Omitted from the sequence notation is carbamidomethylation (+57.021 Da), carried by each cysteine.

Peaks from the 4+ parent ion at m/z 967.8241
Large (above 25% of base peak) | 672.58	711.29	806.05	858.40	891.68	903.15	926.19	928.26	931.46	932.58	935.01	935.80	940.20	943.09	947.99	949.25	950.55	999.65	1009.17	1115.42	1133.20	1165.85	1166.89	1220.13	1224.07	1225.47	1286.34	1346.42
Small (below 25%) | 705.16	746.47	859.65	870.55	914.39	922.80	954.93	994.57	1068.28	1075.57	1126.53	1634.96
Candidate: KDDDEDDDDDDEDSDDGAHDSDKDDDDEDSHDEL (highly likely)
PTMs: none; Chemical formula: C144H202N40O86; Theoretical neutral mass: 3867.2663 Da; Error: +0.3 ppm; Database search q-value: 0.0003; Protein: Calreticulin (KP509_13G021500, A0A8T2TC30); Position in protein: 377-410; Order not fixed by the main ion series: K1-D10, S14-D15, G17-D25, E28-D29, S30-L34
Ion assignments: {"y18^3+": 672.58, "y23^3+": 859.65, "b15^2+": 870.55, "b16^2+": 928.26, "b25^3+": 932.58, "b27^3+": 1009.17, "y21^2+": 1166.89, "y22^2+": 1224.07, "y11-H2O": 1286.34, "y24^2+": 1346.42, "b29^2+": 1634.96}

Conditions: Source organism: Ceratopteris richardii. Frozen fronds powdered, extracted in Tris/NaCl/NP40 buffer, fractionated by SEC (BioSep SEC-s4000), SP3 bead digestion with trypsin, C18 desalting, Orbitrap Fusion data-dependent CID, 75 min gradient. Sample conditions: run type: fraction series; material: frond extract; extract: native extract, size exclusion chromatography. Protease used: trypsin. Spectrometer: Orbitrap Fusion. MS2 resolution: low (0.5 m/z tolerance).